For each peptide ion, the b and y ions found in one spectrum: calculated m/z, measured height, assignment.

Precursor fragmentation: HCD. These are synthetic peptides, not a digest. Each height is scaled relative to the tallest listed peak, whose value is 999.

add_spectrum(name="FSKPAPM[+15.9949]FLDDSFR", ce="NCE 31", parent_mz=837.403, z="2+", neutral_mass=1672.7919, msms=[(175.1190, 106, "y1"), (235.1077, 106, "b2"), (322.1874, 24, "y2"), (363.2027, 153, "b3"), (409.2194, 411, "y3"), (460.2554, 71, "b4"), (523.7342, 24, "y8++"), (524.2463, 341, "y4"), (531.2925, 165, "b5"), (572.2606, 999, "y9++"), (575.7837, 24, "b10++"), (607.7792, 82, "y10++"), (639.2733, 118, "y5"), (656.3055, 400, "y11++"), (720.3530, 341, "y12++"), (752.3574, 118, "y6"), (763.8690, 82, "y13++"), (899.4258, 200, "y7"), (1046.4612, 47, "y8"), (1143.5139, 482, "y9"), (1150.5602, 141, "b10"), (1214.5510, 118, "y10"), (1265.5870, 24, "b11"), (1311.6038, 928, "y11")])

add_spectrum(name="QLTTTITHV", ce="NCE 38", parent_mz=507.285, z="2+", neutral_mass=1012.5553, msms=[(118.0863, 20, "y1"), (242.1499, 80, "b2"), (255.1452, 999, "y2"), (343.1976, 30, "b3"), (356.1928, 619, "y3"), (448.7455, 30, "b8++"), (469.2769, 160, "y4"), (570.3246, 230, "y5"), (671.3723, 150, "y6"), (772.4199, 160, "y7"), (885.5040, 20, "y8")])

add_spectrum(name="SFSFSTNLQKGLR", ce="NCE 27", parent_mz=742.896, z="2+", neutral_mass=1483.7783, msms=[(175.1190, 130, "y1"), (235.1077, 410, "b2"), (288.2030, 30, "y2"), (322.1397, 310, "b3"), (345.2245, 250, "y3"), (465.2800, 50, "y8++"), (469.2082, 20, "b4"), (473.3195, 150, "y4"), (508.7960, 240, "y9++"), (556.2402, 50, "b5"), (582.3302, 350, "y10++"), (601.3780, 200, "y5"), (625.8462, 999, "y11++"), (699.3804, 130, "y12++"), (714.4621, 170, "y6"), (771.3308, 10, "b7"), (828.5050, 240, "y7"), (884.4149, 50, "b8"), (929.5527, 330, "y8"), (1012.4734, 20, "b9"), (1016.5847, 619, "y9"), (1140.5684, 10, "b10"), (1163.6531, 200, "y10"), (1250.6852, 360, "y11"), (1310.6740, 30, "b12")])

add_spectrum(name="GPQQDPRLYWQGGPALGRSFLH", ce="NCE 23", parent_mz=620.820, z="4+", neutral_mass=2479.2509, msms=[(155.0815, 37, "b2"), (156.0768, 73, "y1"), (283.1401, 24, "b3"), (411.1987, 37, "b4"), (475.9177, 12, "y13+++"), (499.2825, 12, "y9++"), (526.2256, 280, "b5"), (528.2671, 12, "b9++"), (556.3040, 73, "y11++"), (620.3333, 512, "y12++"), (652.3515, 999, "y17+++"), (685.3360, 24, "b11++"), (690.6938, 49, "y18+++"), (713.3729, 24, "y13++"), (733.3800, 122, "y19+++"), (775.7344, 12, "b21+++"), (776.0662, 97, "y20+++"), (900.5050, 24, "y8")])

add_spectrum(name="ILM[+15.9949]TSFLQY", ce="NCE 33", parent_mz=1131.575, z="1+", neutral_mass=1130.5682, msms=[(227.1754, 579, "b2"), (310.1397, 542, "y2"), (374.2108, 999, "b3"), (475.2585, 407, "b4"), (709.3589, 579, "b6"), (822.4430, 210, "b7")])

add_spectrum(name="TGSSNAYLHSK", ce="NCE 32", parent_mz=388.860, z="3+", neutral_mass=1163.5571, msms=[(147.1128, 110, "y1"), (159.0764, 559, "b2"), (186.1055, 40, "y3++"), (234.1448, 579, "y2"), (242.6475, 40, "y4++"), (246.1084, 80, "b3"), (324.1792, 60, "y5++"), (333.1405, 10, "b4"), (359.6978, 40, "y6++"), (371.2037, 999, "y3"), (416.7192, 50, "y7++"), (447.1834, 80, "b5"), (460.2352, 20, "y8++"), (484.2878, 689, "y4"), (503.7513, 10, "y9++"), (518.2205, 80, "b6"), (647.3511, 599, "y5"), (718.3882, 390, "y6"), (832.4312, 180, "y7"), (919.4632, 70, "y8")])

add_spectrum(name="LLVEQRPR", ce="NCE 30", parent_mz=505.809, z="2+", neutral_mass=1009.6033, msms=[(175.1190, 340, "y1"), (227.1754, 899, "b2"), (272.1717, 420, "y2"), (278.6693, 999, "y4++"), (326.2438, 120, "b3"), (343.1906, 80, "y5++"), (392.7249, 440, "y6++"), (428.2728, 100, "y3"), (449.2669, 619, "y7++"), (455.2864, 110, "b4"), (556.3314, 280, "y4"), (685.3740, 280, "y5"), (739.4461, 190, "b6"), (784.4424, 410, "y6"), (836.4988, 50, "b7"), (897.5265, 130, "y7")])

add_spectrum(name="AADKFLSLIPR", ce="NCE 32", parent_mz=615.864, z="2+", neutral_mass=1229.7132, msms=[(143.0815, 90, "b2"), (175.1190, 50, "y1"), (258.1085, 90, "b3"), (272.1717, 280, "y2"), (385.2558, 110, "y3"), (386.2034, 120, "b4"), (487.3133, 160, "y8++"), (498.3398, 130, "y4"), (533.2719, 260, "b5"), (544.8268, 110, "y9++"), (580.3453, 60, "y10++"), (585.3719, 649, "y5"), (646.3559, 100, "b6"), (698.4559, 889, "y6"), (733.3879, 20, "b7"), (845.5244, 999, "y7"), (959.5560, 30, "b9"), (973.6193, 80, "y8"), (1088.6462, 80, "y9")])

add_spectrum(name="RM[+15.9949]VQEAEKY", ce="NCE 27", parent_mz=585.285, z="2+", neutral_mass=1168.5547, msms=[(182.0812, 70, "y1"), (310.1761, 270, "y2"), (330.6603, 30, "b5++"), (366.1789, 50, "b6++"), (403.2122, 20, "b3"), (430.7002, 30, "b7++"), (439.2187, 40, "y3"), (494.7477, 90, "b8++"), (510.2558, 60, "y4"), (531.2708, 70, "b4"), (639.2985, 20, "y5"), (660.3134, 180, "b5"), (731.3505, 270, "b6"), (860.3931, 999, "b7"), (988.4880, 60, "b8")])

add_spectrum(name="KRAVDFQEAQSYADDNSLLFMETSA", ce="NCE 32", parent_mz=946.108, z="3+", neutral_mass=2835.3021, msms=[(177.0870, 999, "y2"), (278.1347, 370, "y3"), (285.2033, 20, "b2"), (407.1772, 80, "y4"), (423.2350, 40, "b7++"), (455.3089, 70, "b4"), (487.7563, 100, "b8++"), (523.2749, 160, "b9++"), (538.2177, 60, "y5"), (570.3358, 250, "b5"), (587.3042, 160, "b10++"), (630.8202, 120, "b11++"), (685.2861, 30, "y6"), (712.3519, 80, "b12++"), (717.4042, 90, "b6"), (747.8704, 100, "b13++"), (805.3839, 130, "b14++"), (845.4628, 110, "b7"), (862.8973, 120, "b15++"), (919.9188, 150, "b16++"), (963.4348, 450, "b17++"), (974.5054, 150, "b8"), (1019.9769, 559, "b18++"), (1045.5425, 140, "b9"), (1076.5189, 559, "b19++"), (1150.0531, 240, "b20++"), (1173.6011, 120, "b10"), (1215.5734, 50, "b21++"), (1260.6332, 40, "b11")])

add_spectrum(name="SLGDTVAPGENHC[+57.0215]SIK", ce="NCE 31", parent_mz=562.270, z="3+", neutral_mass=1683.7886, msms=[(147.1128, 100, "y1"), (201.1234, 420, "b2"), (258.1448, 80, "b3"), (260.1969, 10, "y2"), (347.2289, 20, "y3"), (373.1718, 150, "b4"), (444.2056, 100, "y7++"), (472.7164, 50, "y8++"), (474.2195, 10, "b5"), (507.2596, 50, "y4"), (521.2427, 839, "y9++"), (556.7613, 470, "y10++"), (606.2955, 60, "y11++"), (644.3185, 30, "y5"), (656.8193, 70, "y12++"), (714.3328, 60, "y13++"), (742.8436, 220, "y14++"), (758.3614, 50, "y6"), (799.3856, 10, "y15++"), (887.4040, 10, "y7"), (944.4254, 100, "y8"), (1041.4781, 999, "y9"), (1112.5153, 270, "y10")])

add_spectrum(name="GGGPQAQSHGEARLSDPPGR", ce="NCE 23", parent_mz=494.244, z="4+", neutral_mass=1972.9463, msms=[(115.0502, 120, "b2"), (172.0717, 130, "b3"), (269.1244, 40, "b4"), (397.1830, 40, "b5"), (426.2459, 509, "y4"), (431.2216, 40, "y12+++"), (460.2322, 230, "y13+++"), (468.2201, 30, "b6"), (484.7672, 50, "y9++"), (502.9185, 260, "y14+++"), (516.9099, 100, "b16+++"), (526.5975, 999, "y15+++"), (569.2837, 410, "y16+++"), (577.7993, 90, "y11++"), (601.6346, 749, "y17+++"), (620.6417, 440, "y18+++"), (639.6489, 10, "y19+++"), (689.8447, 130, "y13++"), (789.3926, 30, "y15++")])

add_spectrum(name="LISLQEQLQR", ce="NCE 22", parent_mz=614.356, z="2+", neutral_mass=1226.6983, msms=[(175.1190, 130, "y1"), (227.1754, 549, "b2"), (303.1775, 120, "y2"), (314.2074, 170, "b3"), (401.2143, 70, "y6++"), (416.2616, 90, "y3"), (427.2915, 50, "b4"), (457.7563, 50, "y7++"), (501.2724, 380, "y8++"), (544.3202, 120, "y4"), (555.3501, 80, "b5"), (557.8144, 100, "y9++"), (673.3628, 280, "y5"), (684.3926, 40, "b6"), (801.4213, 360, "y6"), (812.4512, 40, "b7"), (914.5054, 140, "y7"), (925.5353, 40, "b8"), (1001.5374, 999, "y8"), (1053.5939, 40, "b9"), (1114.6215, 20, "y9")])